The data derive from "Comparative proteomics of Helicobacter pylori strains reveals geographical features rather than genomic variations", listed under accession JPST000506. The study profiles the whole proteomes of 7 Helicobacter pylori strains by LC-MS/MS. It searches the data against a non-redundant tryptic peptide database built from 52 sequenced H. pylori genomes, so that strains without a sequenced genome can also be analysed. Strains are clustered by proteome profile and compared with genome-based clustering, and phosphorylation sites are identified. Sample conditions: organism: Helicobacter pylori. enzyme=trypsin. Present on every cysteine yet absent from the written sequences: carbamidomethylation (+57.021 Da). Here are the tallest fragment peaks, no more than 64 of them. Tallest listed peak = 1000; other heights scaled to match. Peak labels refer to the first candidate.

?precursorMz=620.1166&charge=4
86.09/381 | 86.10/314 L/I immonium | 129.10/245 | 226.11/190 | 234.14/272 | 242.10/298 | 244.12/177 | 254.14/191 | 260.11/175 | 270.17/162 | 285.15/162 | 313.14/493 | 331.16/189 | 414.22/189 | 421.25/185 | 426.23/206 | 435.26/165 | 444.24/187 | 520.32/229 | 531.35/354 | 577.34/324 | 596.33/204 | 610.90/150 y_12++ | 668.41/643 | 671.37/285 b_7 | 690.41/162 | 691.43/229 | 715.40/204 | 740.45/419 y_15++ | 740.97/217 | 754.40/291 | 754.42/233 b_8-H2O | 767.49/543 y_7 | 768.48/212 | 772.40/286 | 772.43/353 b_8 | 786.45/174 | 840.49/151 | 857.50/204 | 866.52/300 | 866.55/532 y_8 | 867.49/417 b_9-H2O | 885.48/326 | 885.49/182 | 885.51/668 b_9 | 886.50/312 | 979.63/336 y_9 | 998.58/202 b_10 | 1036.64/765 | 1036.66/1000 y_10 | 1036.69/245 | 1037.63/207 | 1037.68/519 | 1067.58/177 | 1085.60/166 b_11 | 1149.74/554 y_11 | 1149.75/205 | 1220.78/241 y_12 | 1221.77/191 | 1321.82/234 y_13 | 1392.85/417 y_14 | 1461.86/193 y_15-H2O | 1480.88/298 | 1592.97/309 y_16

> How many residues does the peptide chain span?
Its length is 25 residues.

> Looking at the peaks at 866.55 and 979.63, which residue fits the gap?
They sit 113.08 apart, and that matches leucine or isoleucine (L/I) (residue mass 113.08).

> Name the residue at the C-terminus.
That is lysine (K).

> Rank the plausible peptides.
VADKVGTTLLSATAIGIVAHVLLSK (confidence 0.99)

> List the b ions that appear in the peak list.
b7, b8, b9, b10 and b11.

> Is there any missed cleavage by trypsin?
The sequence shows 1: after K4.

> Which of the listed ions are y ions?
y7, y8, y9, y10, y11, y12, y13, y14, y15 and y16.

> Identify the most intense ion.
The ion y_10 accounts for m/z 1036.66: the last 10 residues (GIVAHVLLSK), charge 1+.